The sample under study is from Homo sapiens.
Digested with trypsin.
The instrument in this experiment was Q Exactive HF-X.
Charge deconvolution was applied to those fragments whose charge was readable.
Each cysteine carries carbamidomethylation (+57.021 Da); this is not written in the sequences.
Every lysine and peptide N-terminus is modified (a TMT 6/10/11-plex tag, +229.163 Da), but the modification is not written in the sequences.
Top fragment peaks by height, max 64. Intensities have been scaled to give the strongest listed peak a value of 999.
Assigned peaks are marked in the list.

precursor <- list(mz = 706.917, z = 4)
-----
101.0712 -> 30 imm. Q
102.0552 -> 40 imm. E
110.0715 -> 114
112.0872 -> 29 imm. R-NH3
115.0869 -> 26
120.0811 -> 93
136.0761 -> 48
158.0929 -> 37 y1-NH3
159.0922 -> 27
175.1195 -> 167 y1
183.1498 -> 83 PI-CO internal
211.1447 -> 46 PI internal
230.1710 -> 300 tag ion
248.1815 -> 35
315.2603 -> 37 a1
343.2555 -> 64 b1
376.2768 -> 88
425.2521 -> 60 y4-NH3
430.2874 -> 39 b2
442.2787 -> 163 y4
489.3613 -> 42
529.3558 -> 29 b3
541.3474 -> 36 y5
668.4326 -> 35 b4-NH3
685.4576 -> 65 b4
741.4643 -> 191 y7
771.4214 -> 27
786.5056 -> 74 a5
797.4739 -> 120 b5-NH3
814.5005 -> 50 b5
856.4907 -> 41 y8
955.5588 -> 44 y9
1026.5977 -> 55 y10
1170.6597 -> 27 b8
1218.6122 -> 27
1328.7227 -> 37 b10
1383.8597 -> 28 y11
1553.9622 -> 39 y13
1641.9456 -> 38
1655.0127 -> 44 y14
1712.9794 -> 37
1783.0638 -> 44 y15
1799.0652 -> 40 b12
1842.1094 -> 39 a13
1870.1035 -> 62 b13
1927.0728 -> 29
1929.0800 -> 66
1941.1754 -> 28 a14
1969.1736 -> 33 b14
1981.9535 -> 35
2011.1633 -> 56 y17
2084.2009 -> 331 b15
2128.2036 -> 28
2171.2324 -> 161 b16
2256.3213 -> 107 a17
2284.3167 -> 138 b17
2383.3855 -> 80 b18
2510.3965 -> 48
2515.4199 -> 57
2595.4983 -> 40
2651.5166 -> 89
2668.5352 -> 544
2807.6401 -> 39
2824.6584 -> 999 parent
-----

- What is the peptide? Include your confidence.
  {"ISVREPMQTGIKAVDSLVPIGR": "confident, 99%"}

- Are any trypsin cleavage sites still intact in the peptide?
  The missed-cleavage count is 2, with no cut after R4 and K12.

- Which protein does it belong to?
  ATP synthase F(1) complex subunit alpha, mitochondrial (ATP5F1A, P25705), residues 183 to 204.

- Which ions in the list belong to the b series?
  b1, b2, b3, b4, b5, b8, b10, b12, b13, b14, b15, b16, b17 and b18.